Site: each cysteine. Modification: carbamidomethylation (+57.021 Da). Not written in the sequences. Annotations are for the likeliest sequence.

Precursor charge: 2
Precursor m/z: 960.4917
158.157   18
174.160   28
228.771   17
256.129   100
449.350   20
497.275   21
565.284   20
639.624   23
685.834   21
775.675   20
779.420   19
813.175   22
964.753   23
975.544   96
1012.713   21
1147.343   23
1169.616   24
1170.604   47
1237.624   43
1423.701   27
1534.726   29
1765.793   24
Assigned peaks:
565.28: y5
779.42: y7
975.54: y9
1237.62: y11
1423.70: y12
256.13: b3
497.28: b5
1534.73: y13-NH3
Peptide call: PGTIQWFDPVTITTESK, 0.90
PTMs: none
Calculated monoisotopic mass: 1918.9676 Da
Cleavages seen: 6 of 16
Protein's organism: Caenorhabditis elegans
Measured neutral mass: 1918.969 Da

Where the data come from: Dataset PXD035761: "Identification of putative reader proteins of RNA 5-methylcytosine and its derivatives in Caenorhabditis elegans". Sample species: Caenorhabditis elegans. The sample: material: whole worm lysate, RNA bait pulldown; time: gravid adult; medium: NGM plates with E. coli HB101. Digested with trypsin. The mass spectrometer used for acquisition was Q Exactive. Fragment peaks have been charge-reduced to 1+ wherever their charge could be determined.